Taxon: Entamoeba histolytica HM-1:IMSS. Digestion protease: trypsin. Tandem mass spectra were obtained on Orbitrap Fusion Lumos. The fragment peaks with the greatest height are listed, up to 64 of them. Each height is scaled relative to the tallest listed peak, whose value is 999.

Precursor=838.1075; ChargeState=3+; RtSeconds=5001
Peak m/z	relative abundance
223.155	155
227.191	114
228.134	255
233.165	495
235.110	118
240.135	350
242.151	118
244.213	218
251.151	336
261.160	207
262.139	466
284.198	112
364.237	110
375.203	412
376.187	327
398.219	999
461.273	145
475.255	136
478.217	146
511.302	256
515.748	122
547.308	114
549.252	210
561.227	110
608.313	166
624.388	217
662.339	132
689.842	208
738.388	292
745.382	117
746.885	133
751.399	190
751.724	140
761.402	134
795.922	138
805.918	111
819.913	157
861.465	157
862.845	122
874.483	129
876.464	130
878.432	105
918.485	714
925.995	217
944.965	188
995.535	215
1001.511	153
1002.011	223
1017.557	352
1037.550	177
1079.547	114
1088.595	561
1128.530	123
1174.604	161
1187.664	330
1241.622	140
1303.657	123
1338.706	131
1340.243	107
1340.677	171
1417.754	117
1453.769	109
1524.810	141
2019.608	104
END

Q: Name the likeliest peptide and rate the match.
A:
- LFHLLSQQEIEHYLVLASEKD	0.99

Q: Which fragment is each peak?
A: b3 (398.219) | a2 (233.165) | y2 (262.139) | b12(2+) (738.388) | b4 (511.302) | y17(2+) iso1 (1002.011) | b5 (624.388) | b15(2+) (925.995) | y5 (549.252) | b2 (261.160) | y16(2+) (944.965) | y9 (1037.550) | y10 (1174.604) | b13(2+) (819.913) | y17(2+) (1001.511) | y4 (478.217) | y7 (761.402) | y6 (662.339) | b11 (1338.706) | b14(2+) (876.464) | y8 (874.483) | y11 (1303.657) | b9-NH3 (1079.547) | internal VLA (284.198) | internal HLL (364.237)
Apparently also in the isolation window: INFLVAVGGGSIIDATK/2 at m/z 837.98, with b2 (228.134) | b3 (375.203) | y5 (547.308) | y9 (861.465) | y10 (918.485) | y11 (1017.557) | y12 (1088.595) | y13 (1187.664)